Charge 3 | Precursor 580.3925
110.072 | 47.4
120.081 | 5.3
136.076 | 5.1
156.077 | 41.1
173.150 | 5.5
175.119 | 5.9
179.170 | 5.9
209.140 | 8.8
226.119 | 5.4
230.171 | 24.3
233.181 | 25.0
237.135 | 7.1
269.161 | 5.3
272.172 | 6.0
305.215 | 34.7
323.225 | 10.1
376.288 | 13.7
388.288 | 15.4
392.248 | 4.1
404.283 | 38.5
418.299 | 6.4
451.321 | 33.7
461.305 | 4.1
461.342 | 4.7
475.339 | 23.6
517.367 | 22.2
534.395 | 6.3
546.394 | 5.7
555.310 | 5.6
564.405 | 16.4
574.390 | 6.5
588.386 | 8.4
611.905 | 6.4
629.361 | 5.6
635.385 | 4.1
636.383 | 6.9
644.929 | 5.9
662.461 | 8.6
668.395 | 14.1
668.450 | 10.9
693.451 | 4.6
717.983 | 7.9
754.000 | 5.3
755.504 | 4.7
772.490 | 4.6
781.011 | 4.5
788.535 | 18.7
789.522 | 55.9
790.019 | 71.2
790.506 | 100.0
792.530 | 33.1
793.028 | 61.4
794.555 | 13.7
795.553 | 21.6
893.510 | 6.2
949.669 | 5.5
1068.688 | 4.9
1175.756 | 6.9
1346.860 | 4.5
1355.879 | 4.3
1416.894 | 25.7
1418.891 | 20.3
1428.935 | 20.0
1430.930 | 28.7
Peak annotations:
cleaved tag: 305.215
a(1): 376.288
b(1): 404.283
y(1): 451.321
b(3)^2+: 475.339
b(2): 517.367
y(2)-H2O: 546.394
y(2): 564.405
precursor-H2O^3+: 574.390
b(5)^2+: 588.386
y(5)^2+: 611.905
b(6)^2+: 644.929
y(6)^2+: 668.450
y(3): 693.451
y(4)-H2O: 772.490
y(4): 790.506
b(3): 949.669
b(5): 1175.756
Shortlist:
- (+304.21)-VLK(+304.21)PELK(+304.21) | near certain, 99%
PTMs: a TMTpro tag on the N-terminus, a TMTpro tag on K3 and a TMTpro tag on K7 | Formula: C63[13C]21H146N12[15N]6O19 | Intensity explained: 33% | Bonds covered: 6 of 6 | From protein: Proteasome adapter and scaffold protein ECM29 (ECPAS, Q5VYK3) | Organism: Homo sapiens

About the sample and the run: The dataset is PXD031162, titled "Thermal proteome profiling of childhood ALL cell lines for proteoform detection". Biological source: Homo sapiens. Conditions of this sample: material: cells; health: childhood B cell precursor acute lymphoblastic leukemia; extract: soluble protein after heat treatment; fraction: 55. Enzyme used for proteolysis: trypsin. MS2 spectra: HCD, acquired on Q Exactive HF.